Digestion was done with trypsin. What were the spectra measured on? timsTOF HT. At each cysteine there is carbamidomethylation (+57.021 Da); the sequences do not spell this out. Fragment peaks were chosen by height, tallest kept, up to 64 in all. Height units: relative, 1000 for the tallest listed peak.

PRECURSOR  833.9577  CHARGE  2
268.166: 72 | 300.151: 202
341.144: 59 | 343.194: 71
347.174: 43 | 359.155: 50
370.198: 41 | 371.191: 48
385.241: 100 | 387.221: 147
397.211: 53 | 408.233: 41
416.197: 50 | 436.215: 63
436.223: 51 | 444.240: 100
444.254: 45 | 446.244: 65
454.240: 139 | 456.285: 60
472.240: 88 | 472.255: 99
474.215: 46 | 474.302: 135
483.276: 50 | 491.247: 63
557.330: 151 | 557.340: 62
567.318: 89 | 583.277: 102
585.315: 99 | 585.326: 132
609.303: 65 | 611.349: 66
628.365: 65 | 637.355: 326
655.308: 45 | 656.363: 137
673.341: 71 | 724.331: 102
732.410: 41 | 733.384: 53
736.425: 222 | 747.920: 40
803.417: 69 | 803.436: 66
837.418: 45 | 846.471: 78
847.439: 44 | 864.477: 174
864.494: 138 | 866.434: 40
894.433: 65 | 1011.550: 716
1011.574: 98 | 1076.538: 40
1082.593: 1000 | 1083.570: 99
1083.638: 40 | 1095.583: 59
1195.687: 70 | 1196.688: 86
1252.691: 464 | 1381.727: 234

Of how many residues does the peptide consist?
Number of residues: 15.

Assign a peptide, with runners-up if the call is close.
ATLEGIAFQVYDIVK
P(correct): 99%

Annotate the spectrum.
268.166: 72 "b3-H2O" | 300.151: 202 "none"
341.144: 59 "none" | 343.194: 71 "none"
347.174: 43 "int. AFQ" | 359.155: 50 "none"
370.198: 41 "none" | 371.191: 48 "int. EGIA"
385.241: 100 "none" | 387.221: 147 "none"
397.211: 53 "b4-H2O" | 408.233: 41 "none"
416.197: 50 "none" | 436.215: 63 "none"
436.223: 51 "none" | 444.240: 100 "none"
444.254: 45 "none" | 446.244: 65 "int. AFQV"
454.240: 139 "none" | 456.285: 60 "y4-H2O"
472.240: 88 "b5" | 472.255: 99 "none"
474.215: 46 "none" | 474.302: 135 "y4"
483.276: 50 "none" | 491.247: 63 "none"
557.330: 151 "a6" | 557.340: 62 "none"
567.318: 89 "b6-H2O" | 583.277: 102 "none"
585.315: 99 "none" | 585.326: 132 "b6"
609.303: 65 "none" | 611.349: 66 "none"
628.365: 65 "a7" | 637.355: 326 "y5"
655.308: 45 "none" | 656.363: 137 "b7"
673.341: 71 "none" | 724.331: 102 "none"
732.410: 41 "none" | 733.384: 53 "none"
736.425: 222 "y6" | 747.920: 40 "y13++"
803.417: 69 "none" | 803.436: 66 "b8"
837.418: 45 "none" | 846.471: 78 "y7-H2O"
847.439: 44 "none" | 864.477: 174 "y7"
864.494: 138 "none" | 866.434: 40 "none"
894.433: 65 "none" | 1011.550: 716 "y8"
1011.574: 98 "none" | 1076.538: 40 "none"
1082.593: 1000 "y9" | 1083.570: 99 "none"
1083.638: 40 "none" | 1095.583: 59 "none"
1195.687: 70 "y10" | 1196.688: 86 "y10 M+1"
1252.691: 464 "y11" | 1381.727: 234 "y12"

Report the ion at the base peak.
m/z: 1082.593 | Ion: y9 | Description: the last 9 residues (AFQVYDIVK), charge 1+

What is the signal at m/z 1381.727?
m/z: 1381.727 | Ion: y12 | Description: the last 12 residues (EGIAFQVYDIVK), charge 1+